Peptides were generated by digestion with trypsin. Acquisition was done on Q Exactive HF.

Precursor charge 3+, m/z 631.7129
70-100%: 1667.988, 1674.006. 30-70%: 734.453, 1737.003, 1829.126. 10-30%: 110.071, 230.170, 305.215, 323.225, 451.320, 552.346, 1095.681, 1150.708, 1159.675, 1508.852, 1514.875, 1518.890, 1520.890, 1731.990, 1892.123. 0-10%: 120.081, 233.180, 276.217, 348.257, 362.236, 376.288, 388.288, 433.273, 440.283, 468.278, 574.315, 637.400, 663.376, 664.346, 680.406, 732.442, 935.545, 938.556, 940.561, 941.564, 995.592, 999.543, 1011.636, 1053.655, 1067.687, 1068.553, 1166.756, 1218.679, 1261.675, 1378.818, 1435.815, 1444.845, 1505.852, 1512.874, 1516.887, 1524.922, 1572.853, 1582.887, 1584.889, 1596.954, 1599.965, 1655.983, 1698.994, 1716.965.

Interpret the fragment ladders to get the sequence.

The precursor has m/z 631.7129 and charge 3+, which gives a neutral mass of 1892.117 Da.

Reading from the C-terminal end, the y series starts at water plus a proton (19.018):
y1 451.320: +432.302 = K(+304.21)
y2 637.400: +186.080 = W
y3 734.453: +97.053 = P
y4 1166.756: +432.303 = K(+304.21)
Gap between the last y ion and the whole peptide (MH+): 726.37 = a gap (residues unknown)

Starting from a proton (1.007), the b series reads from the N-terminus:
b1 362.236: +361.229 = G with the terminal +304.21
b2 433.273: +71.037 = A
b? 1159.675: +726.402 = a gap (residues unknown)
Delta mass, final b ion to full peptide (MH+ minus water): 715.44 = a gap (residues unknown)

Given the precursor mass, the b ion at 433.273 and the y ion at 1166.756 break bonds that are 294.10 apart: tentatively F + M(+15.99), or M + Y, order unknown

Together the steps give (+304.21)-GA[gap 294.10]K(+304.21)PWK(+304.21), with each open stretch written as its mass.

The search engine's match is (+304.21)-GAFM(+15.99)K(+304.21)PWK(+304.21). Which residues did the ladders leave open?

Gap 294.10 -> FM(+15.99) (294.104)
Its calculated mass is 1892.116 Da, and the precursor gives 1892.117.

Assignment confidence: 0.99
Peak assignments: 734.453 (y3), 451.320 (y1), 552.346 (a3), 1095.681 (b5-CH4SO), 305.215 (tag ion), 1159.675 (b5), 1514.875 (y7-NH3), 433.273 (b2), 1166.756 (y4), 637.400 (y2), 120.081 (immonium F), 663.376 (b4-CH4SO), 362.236 (b1), 1378.818 (b7-CH4SO)